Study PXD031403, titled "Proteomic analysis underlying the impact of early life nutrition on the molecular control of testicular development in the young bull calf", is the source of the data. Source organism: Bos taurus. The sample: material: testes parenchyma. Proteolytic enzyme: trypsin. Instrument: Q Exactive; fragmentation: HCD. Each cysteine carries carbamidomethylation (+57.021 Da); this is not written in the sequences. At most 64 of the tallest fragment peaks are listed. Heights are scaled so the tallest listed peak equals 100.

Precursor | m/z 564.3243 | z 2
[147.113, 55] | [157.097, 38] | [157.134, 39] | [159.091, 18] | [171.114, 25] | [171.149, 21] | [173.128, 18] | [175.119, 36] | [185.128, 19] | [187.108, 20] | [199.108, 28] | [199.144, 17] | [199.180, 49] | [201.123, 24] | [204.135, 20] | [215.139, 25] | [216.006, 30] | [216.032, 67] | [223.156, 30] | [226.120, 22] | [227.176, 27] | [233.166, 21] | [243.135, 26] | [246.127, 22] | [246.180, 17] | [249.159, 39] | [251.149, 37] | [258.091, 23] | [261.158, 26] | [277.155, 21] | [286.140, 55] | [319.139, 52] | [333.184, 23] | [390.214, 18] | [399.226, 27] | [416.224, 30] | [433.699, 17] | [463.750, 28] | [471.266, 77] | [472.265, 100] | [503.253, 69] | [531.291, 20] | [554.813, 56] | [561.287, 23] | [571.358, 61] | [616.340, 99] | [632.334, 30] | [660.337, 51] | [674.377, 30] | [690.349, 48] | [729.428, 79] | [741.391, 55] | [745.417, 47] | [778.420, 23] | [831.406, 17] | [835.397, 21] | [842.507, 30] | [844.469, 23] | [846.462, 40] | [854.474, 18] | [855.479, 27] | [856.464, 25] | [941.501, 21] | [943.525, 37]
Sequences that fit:
  GVEILLSPSGR, probability 0.99
Formula: C49H86N14O16; Matched intensity: 21%; Cleavages seen: 7 of 10; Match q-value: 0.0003; Protein match: Sialoadhesin (SIGLEC1, E1BGL8); Protein positions: 240-250; Taxon: Bos taurus; Measured neutral mass: 1126.634 Da; Order not fixed by the main ion series: G1-V2, P8-G10
Interpreted peaks:
| m/z | ion |
|---|---|
| 175.119 | y1+ |
| 416.224 | y4+ |
| 503.253 | y5+ |
| 616.340 | y6+ |
| 729.428 | y7+ |
| 842.507 | y8+ |
| 157.097 | b2+ |
| 286.140 | b3+ |
| 399.226 | b4+ |